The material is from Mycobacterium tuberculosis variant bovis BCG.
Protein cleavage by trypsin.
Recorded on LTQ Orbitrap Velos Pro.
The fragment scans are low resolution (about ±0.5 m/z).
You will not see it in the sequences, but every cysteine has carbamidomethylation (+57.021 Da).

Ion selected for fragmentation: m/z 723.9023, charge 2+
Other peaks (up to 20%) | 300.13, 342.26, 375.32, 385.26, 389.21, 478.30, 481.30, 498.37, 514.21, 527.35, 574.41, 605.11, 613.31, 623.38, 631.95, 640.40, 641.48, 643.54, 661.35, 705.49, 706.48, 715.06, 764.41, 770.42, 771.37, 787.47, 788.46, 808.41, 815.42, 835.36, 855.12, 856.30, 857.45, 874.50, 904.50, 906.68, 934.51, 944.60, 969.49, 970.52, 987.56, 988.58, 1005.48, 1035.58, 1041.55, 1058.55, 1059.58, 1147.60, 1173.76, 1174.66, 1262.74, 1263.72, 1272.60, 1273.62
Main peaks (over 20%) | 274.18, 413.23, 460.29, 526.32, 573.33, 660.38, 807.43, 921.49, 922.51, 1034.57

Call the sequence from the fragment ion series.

The precursor at m/z 723.9023, charge 2+, has a neutral mass of 1445.790 Da.

Stepping through the y ions from the C-terminus, beginning from water plus a proton (19.018):
y2 274.18: +255.16 = a gap that could be R + V
y3 389.21: +115.03 = D
y4 460.29: +71.08 = A
y5 573.33: +113.04 = L/I
y6 660.38: +87.05 = S
y7 807.43: +147.05 = F
y8 921.49: +114.06 = N
y9 1034.57: +113.08 = L/I
y10 1147.60: +113.03 = L/I
y11 1262.74: +115.14 = D
Spacing between the final y ion and MH+: 184.06 = a gap that could be A + L/I, or P + S

b series | from N-terminus | start H+ (1.007):
b ion 300.13: +299.12 = a gap that could be L/I + W
b ion 413.23: +113.10 = L/I
b ion 526.32: +113.09 = L/I
b ion 640.40: +114.08 = N
b ion 787.47: +147.07 = F
b ion 874.50: +87.03 = S
b ion 987.56: +113.06 = L/I
b ion 1058.55: +70.99 = A
b ion 1173.76: +115.21 = D
b ion 1272.60: +98.84 = V
Mass difference, last b ion to MH+ minus H2O: 156.19 = R

These steps get as far as (184.06 Da)DLLNFSLADVR, leaving the gaps open. I and L are not distinguished.

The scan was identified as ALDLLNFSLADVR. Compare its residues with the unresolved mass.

- AL: calculated 184.121, observed 184.06
Total: 1445.788 Da calculated, 1445.790 Da from the precursor.

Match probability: 0.99
Peak labels: 274.18: y2 | 300.13: b3 | 385.26: a4 | 389.21: y3 | 413.23: b4 | 460.29: y4 | 498.37: a5 | 526.32: b5 | 527.35: b5 iso1 | 573.33: y5 | 623.38: b6-17 | 631.95: y11^2+ | 640.40: b6 | 641.48: b6 iso1 | 660.38: y6 | 661.35: y6 iso1 | 715.06: prec-18^2+ | 770.42: b7-17 | 771.37: b7-17 iso1 | 787.47: b7 | 788.46: b7 iso1 | 807.43: y7 | 808.41: y7 iso1 | 874.50: b8 | 904.50: y8-17 | 921.49: y8 | 922.51: y8 iso1 | 969.49: b9-18 | 970.52: b9-17 | 987.56: b9 | 988.58: b9 iso1 | 1034.57: y9 | 1035.58: y9 iso1 | 1041.55: b10-17 | 1058.55: b10 | 1059.58: b10 iso1 | 1147.60: y10 | 1173.76: b11 | 1174.66: b11 iso1 | 1262.74: y11 | 1263.72: y11 iso1 | 1272.60: b12 | 1273.62: b12 iso1